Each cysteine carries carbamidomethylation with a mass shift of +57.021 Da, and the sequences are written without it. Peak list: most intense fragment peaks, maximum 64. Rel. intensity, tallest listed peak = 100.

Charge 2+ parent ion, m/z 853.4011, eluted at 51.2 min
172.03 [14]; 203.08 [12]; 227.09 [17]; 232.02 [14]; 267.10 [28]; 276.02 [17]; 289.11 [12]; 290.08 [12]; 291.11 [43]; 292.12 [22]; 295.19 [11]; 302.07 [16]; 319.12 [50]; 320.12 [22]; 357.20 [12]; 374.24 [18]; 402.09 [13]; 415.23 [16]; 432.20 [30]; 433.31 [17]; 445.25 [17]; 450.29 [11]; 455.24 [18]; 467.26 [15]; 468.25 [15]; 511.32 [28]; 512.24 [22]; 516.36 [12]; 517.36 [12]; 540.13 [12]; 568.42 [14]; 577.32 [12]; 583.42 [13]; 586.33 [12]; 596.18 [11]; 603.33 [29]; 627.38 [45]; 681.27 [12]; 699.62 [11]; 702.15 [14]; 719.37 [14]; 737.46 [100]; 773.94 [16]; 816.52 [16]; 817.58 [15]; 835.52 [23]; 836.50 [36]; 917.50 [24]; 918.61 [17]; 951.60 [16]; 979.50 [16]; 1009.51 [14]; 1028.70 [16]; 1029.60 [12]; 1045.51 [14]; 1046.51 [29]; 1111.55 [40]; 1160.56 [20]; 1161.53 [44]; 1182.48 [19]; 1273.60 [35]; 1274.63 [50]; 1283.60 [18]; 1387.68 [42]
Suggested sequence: FFQTACDVPELQDK[Label:13C(6)15N(2)] - 0.99
PTMs: a heavy SILAC label on K14
Intensity explained: 23%
Bonds covered: 8 of 13
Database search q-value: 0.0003
Protein match: Ras GTPase-activating-like protein IQGAP1 (IQGAP1, P46940)
Species: Homo sapiens
Neutral mass: 1704.788 Da
Stretches of unproven order: P9-E10, L11-K14
Fragment ions: 267.10 -> a2, 295.19 -> b2, 511.32 -> y4, 577.32 -> b5-H2O, 719.37 -> y6-H2O, 737.46 -> y6, 836.50 -> y7, 951.60 -> y8, 1111.55 -> y9, 1182.48 -> y10, 1283.60 -> y11

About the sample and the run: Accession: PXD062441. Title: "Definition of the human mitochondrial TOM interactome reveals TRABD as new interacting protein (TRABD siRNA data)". The sample was obtained from Homo sapiens. Conditions of this sample: strain: HEK293 Flp-In T-REx; material: whole cell lysate; medium: SILAC DMEM high glucose with 10% dialyzed FBS; time: 72 h after siRNA transfection; silac mix: TRABD siRNA versus non-targeting siRNA. Proteins were cut into peptides with trypsin. MS instrument: Orbitrap Ascend | fragmentation: HCD. Low-resolution MS/MS; allow 0.5 m/z on fragment masses.